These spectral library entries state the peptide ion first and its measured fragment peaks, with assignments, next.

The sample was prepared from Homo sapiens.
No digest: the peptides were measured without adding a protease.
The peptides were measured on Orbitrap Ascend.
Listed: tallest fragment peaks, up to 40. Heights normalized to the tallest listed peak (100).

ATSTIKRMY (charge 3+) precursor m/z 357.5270
{110.071, 22.6%}
{120.081, 57.5%}
{127.076, 92.7%}
{129.102, 64.3%}
{133.086, 32.5%}
{136.076, 37.5%} <immonium Y>
{143.082, 10.4%}
{145.097, 8.9%} <a2+>
{161.092, 10.4%}
{171.102, 20.3%}
{175.087, 24.7%}
{187.108, 12.1%}
{187.144, 17.5%}
{209.104, 25.4%}
{221.092, 25.7%}
{244.141, 34.5%}
{251.150, 17.3%}
{259.123, 9.2%}
{287.007, 29.8%}
{295.175, 16.2%}
{339.203, 21.3%}
{340.667, 9.6%}
{341.018, 16.8%}
{363.214, 78.0%}
{384.188, 9.5%}
{391.209, 100.0%}
{402.200, 14.3%}
{413.238, 14.9%}
{431.261, 11.6%}
{476.755, 10.6%}
{499.337, 14.8%}
{500.767, 10.0%}
{583.274, 18.2%}
{597.317, 50.9%} <y4+>
{680.323, 11.7%}
{710.403, 44.0%} <y5+>
{795.444, 35.0%}
{811.453, 25.3%} <y6+>
{898.481, 50.5%} <y7+>
{942.514, 78.7%}
Assignment confidence: 99%

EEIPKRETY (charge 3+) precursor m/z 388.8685
{129.066, 1.7%}
{129.102, 9.0%}
{136.076, 13.6%} <immonium Y>
{165.055, 3.3%}
{175.119, 3.9%}
{182.081, 4.4%} <y1+>
{195.076, 2.7%}
{197.129, 2.4%}
{213.087, 2.4%}
{215.139, 2.7%}
{223.063, 4.5%}
{239.149, 3.0%}
{241.082, 3.0%} <b2-H2O+>
{281.052, 2.6%}
{297.672, 3.2%}
{308.162, 2.3%}
{312.178, 3.1%}
{353.141, 1.9%}
{371.115, 1.8%}
{371.153, 2.2%}
{425.262, 8.6%}
{453.289, 1.7%}
{453.755, 2.5%} <y7++>
{484.322, 2.2%}
{512.319, 4.9%}
{524.330, 3.8%}
{568.273, 6.7%} <y4+>
{584.352, 6.1%}
{594.336, 2.3%}
{612.347, 12.4%} <PKRET internal>
{630.358, 13.3%}
{640.411, 4.4%}
{696.368, 20.4%} <y5+>
{739.483, 3.9%}
{747.415, 10.0%}
{775.409, 8.3%} <y6-H2O+>
{793.421, 100.0%} <y6+>
{1017.535, 2.7%} <y8-H2O+>
{1145.638, 2.5%}
{1163.742, 1.7%}
Assignment confidence: 99%